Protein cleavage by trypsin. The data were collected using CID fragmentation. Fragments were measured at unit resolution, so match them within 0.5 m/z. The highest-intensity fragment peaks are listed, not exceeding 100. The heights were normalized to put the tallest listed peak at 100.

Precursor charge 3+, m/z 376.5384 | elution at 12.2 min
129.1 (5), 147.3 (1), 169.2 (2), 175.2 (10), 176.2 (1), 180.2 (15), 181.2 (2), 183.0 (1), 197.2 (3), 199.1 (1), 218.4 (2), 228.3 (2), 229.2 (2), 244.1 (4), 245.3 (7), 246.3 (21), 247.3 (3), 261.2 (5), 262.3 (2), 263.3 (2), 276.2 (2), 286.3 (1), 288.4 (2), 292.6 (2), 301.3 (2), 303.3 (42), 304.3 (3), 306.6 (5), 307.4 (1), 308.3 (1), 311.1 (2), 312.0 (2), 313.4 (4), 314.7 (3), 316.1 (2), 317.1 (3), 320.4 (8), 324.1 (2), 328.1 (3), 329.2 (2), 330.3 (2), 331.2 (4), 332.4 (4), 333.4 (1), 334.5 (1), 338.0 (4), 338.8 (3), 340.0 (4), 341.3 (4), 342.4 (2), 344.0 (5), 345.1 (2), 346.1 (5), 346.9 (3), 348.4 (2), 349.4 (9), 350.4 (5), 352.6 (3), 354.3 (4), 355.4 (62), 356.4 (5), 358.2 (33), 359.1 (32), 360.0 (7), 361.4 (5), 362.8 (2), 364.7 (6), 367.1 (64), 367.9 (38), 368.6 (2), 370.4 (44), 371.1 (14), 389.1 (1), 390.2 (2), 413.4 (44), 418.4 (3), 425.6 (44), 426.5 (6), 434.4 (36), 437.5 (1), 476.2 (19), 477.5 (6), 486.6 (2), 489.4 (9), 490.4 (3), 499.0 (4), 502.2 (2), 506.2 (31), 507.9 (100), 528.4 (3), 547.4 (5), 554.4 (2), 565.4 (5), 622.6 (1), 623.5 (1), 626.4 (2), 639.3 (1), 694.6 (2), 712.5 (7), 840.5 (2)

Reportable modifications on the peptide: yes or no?
Yes. Mods: oxidation on M2.

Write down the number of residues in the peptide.
9 amino acid residues.

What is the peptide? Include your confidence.
1) IM[Oxidation]QIHADKR - 99%

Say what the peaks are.
175.2 is y_1 | 245.3 is y_4++ | 261.2 is b_2 | 303.3 is y_2 | 370.4 is y_6++ | 413.4 is b_7++ | 418.4 is y_3 | 434.4 is y_7++ | 489.4 is y_4 | 490.4 is y_4 isotope | 502.2 is b_4 | 507.9 is y_8++

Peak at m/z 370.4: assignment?
What appears at m/z 370.4 is y_6++, namely the last 6 residues (IHADKR), charge 2+.

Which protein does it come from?
Elongation factor G (fusA, A0A1M5ZRX4, Butyrivibrio fibrisolvens), residues 366 to 374.

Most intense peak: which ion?
m/z 507.9, ion y_8++, the last 8 residues (MQIHADKR), charge 2+.

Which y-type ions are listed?
y1, y2, y3, y4, y6, y7 and y8.